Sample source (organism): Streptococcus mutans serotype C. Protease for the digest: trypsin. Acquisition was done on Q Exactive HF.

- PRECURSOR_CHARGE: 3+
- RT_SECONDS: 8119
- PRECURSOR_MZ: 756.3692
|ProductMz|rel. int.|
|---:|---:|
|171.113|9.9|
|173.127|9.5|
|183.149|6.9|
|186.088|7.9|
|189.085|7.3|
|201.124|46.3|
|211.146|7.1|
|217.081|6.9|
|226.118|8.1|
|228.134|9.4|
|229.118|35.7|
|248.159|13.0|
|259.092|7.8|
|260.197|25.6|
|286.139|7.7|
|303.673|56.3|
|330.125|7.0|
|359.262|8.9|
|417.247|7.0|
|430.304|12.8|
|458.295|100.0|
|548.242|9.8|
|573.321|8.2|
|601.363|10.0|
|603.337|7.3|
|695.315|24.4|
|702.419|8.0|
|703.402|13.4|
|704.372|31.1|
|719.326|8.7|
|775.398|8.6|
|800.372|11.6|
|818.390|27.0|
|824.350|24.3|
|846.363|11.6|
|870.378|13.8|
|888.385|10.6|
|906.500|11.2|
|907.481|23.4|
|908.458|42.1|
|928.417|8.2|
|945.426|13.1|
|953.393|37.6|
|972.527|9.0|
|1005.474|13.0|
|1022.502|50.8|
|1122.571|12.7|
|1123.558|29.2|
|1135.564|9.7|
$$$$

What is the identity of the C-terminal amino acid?
K, lysine.

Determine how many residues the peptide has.
Residue count: 21.

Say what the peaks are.
y2	248.16
y4	458.30
y5	573.32
y6	704.37
y8	908.46
y9	1022.50
y10	1135.56
y18^2+	1005.47
b2	171.11
b9	888.39
b9-H2O	870.38
int EEA	330.13

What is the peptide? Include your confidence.
1) GISEEEATAMIINGFMDPITK [almost certain, 99%]

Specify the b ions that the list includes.
b2 and b9.

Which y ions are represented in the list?
y2, y4, y5, y6, y8, y9, y10 and y18.